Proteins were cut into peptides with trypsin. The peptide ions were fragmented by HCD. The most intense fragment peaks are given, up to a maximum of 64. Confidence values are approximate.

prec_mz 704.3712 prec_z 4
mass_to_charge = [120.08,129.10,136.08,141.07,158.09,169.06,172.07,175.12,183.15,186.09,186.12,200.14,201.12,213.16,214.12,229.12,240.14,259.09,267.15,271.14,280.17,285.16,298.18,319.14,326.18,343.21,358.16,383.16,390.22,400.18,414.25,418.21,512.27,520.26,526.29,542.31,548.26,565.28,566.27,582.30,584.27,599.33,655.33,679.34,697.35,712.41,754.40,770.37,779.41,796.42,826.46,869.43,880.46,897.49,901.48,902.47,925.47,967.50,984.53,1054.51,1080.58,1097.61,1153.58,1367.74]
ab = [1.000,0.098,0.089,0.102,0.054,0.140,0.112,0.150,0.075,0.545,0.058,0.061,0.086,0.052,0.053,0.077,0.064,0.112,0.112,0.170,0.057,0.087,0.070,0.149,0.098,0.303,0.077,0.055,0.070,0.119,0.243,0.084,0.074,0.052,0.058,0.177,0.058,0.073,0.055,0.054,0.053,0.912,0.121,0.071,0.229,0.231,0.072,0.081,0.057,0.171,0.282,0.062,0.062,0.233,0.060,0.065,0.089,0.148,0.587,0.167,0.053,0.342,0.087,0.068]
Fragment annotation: y(1) +R (175.12) | y(3) +PA (343.21) | y(4) +A (414.25) | y(5) +Q (542.31) | y(6) +G (599.33) | y(7) +L (712.41) | y(8) +N (826.46) | y(9) +A (897.49) | y(10) +S (984.53) | y(11) +L (1097.61) | y(14) +GNV (1367.74) | b(2) +AN (186.09) | b(3) +V (285.16) | b(4) +D (400.18) | b(6) +PS (584.27) | b(7) +L (697.35) | b(8) +V (796.42) | b(9) +E (925.47) | b(10) +E (1054.51) | b(11) +V (1153.58) | y(3)-NH3 (326.18) | y(6)-NH3 (582.30) | y(9)-NH3 (880.46) | y(10)-NH3 (967.50) | y(11)-NH3 (1080.58) | b(2)-NH3 (169.06) | b(4)-NH3 (383.16) | b(7)-H2O (679.34) | a(2) (158.09) | internal-GN (172.07) | internal-NV-CO (186.12) | internal-SL (201.12) | internal-LV (213.16) | internal-NV (214.12) | internal-VE (229.12) | internal-APA (240.14) | internal-EE (259.09) | internal-GNV (271.14) | internal-PSL-H2O (280.17) | internal-PSL (298.18) | internal-FGN (319.14) | internal-VEE (358.16) | internal-FGNV (418.21) | internal-PSLVE (526.29) | internal-PSLVEE (655.33) | imm. F (120.08)
What it could be:
- ANVDPSLVEEVFFGNVLSANLGQAPAR | fairly confident, 90%
Monoisotopic mass: 2813.4348 Da; Matched intensity: 86%; Cleavages seen: 20 of 26; Precursor neutral mass: 2813.456 Da